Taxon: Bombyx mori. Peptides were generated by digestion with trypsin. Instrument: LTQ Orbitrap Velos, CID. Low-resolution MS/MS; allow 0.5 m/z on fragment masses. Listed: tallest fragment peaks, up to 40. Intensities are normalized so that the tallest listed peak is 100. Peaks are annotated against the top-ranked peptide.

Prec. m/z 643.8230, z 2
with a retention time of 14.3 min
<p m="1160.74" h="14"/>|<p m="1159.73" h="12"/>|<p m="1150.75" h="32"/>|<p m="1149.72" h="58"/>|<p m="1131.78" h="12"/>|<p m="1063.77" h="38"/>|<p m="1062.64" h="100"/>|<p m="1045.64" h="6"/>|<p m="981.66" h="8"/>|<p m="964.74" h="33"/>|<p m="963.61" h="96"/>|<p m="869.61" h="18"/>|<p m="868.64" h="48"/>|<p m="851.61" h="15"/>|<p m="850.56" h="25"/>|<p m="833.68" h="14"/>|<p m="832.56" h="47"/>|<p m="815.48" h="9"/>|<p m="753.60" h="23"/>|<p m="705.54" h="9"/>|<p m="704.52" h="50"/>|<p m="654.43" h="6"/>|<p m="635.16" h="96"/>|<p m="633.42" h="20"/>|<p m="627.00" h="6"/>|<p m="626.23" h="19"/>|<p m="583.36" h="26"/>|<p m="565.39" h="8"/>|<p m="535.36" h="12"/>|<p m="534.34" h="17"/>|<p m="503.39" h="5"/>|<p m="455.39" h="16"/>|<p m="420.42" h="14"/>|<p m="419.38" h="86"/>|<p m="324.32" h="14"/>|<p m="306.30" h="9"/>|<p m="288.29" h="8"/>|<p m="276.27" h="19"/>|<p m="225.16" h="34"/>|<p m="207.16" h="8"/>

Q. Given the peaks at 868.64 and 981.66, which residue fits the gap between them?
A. The two peaks differ by 113.02; this matches leucine or isoleucine (L/I), residue mass 113.08.

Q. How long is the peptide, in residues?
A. A total of 11 residues.

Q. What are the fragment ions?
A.
y3 +IMR: 419.38
y4 +D: 534.34
y5 +V: 633.42
y6 +A: 704.52
y7 +Q: 832.56
y8 +M: 963.61
y9 +V: 1062.64
y10 +S: 1149.72
b2 +HS: 225.16
b3 +V: 324.32
b4 +M: 455.39
b5 +Q: 583.36
b6 +A: 654.43
b7 +V: 753.60
b8 +D: 868.64
b9 +I: 981.66
y2-H2O: 288.29
y7-NH3: 815.48
y9-NH3: 1045.64
y10-H2O: 1131.78
b2-H2O: 207.16
b5-H2O: 565.39
b8-H2O: 850.56
y2 or b3-H2O: 306.30
parent-H2O 2+: 635.16
y3 isotope: 420.42
y6 isotope: 705.54
y7 isotope: 833.68
b8-H2O isotope: 851.61
b8 isotope: 869.61
y8 isotope: 964.74
y9 isotope: 1063.77
y10 isotope: 1150.75

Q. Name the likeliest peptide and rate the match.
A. HSVMQAVDIMR - near certain, 99%

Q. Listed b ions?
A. b2, b3, b4, b5, b6, b7, b8 and b9.

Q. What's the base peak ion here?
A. The ion y9 gives the peak at m/z 1062.64; it corresponds to the last 9 residues (VMQAVDIMR), charge 1+.

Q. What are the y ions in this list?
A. y3, y4, y5, y6, y7, y8, y9 and y10.